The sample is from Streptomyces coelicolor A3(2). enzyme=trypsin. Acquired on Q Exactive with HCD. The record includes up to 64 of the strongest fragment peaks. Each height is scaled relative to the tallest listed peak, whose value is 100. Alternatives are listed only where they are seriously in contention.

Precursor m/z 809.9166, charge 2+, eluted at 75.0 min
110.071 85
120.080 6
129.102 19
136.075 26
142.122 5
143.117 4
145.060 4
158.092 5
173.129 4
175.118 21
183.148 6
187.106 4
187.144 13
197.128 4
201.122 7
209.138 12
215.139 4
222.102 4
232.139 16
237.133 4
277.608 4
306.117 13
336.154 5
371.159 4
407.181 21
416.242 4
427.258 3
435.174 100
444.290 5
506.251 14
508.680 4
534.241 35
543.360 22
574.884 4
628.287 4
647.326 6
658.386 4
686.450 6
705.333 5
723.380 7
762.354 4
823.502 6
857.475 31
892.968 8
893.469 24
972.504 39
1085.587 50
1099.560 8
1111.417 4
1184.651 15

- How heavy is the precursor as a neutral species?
  1617.819 Da. Working: subtract the proton mass 1.00728 from the m/z, then multiply by 2.

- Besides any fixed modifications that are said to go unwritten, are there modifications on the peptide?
  Yes, the peptide carries cyclisation to pyroglutamate on the N-terminus.

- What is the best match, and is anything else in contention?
  (-17.03)-QWHVIDAQDVVLGR (high)

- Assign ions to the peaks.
  b3 at 435.17, immonium H at 110.07, y10 at 1085.59, y9 at 972.50, b4 at 534.24, y8 at 857.48, y5 at 543.36, y1 at 175.12, a3 at 407.18, y2 at 232.14, y11 at 1184.65, a4 at 506.25, internal HV-CO at 209.14, b5 at 647.33, y1-NH3 at 158.09, y4 at 444.29, b6 at 762.35, internal HV at 237.13, y6 at 658.39

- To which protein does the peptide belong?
  Large ribosomal subunit protein uL13 (rplM, Q53874), residues 14 to 27.

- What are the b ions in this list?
  b3, b4, b5 and b6.

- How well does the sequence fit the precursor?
  Since the calculated m/z is 809.9204, the error works out to -4.7 ppm.